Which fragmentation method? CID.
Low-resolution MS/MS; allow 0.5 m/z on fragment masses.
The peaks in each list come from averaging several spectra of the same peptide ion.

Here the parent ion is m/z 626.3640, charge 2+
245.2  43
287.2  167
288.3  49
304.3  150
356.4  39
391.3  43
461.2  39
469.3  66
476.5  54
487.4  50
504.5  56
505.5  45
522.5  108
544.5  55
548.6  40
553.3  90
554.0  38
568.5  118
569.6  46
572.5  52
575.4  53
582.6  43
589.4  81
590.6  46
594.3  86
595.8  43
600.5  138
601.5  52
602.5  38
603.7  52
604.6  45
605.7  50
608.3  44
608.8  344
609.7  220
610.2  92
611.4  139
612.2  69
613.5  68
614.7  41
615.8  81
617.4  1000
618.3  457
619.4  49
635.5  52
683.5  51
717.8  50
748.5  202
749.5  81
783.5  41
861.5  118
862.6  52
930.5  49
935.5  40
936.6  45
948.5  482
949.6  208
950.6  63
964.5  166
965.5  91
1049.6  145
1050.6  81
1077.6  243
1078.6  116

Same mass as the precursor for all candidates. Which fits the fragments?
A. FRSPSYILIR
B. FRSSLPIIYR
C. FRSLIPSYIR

It's C: FRSLIPSYIR. Counting the matched b and y ions gives 9 for A, 6 for B and 12 for C.

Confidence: high, 99%
Explained peaks: 748.5 = y6; 861.5 = y7; 948.5 = y8; 553.3 = y9²⁺; 304.3 = b2; 391.3 = b3; 964.5 = b8; 1077.6 = b9; 930.5 = y8-H2O; 287.2 = b2-NH3; 487.4 = b4-NH3; 783.5 = b7-H2O; 589.4 = a5; 1049.6 = a9; 749.5 = y6 iso1; 862.6 = y7 iso1; 949.6 = y8 iso1; 965.5 = b8 iso1; 1078.6 = b9 iso1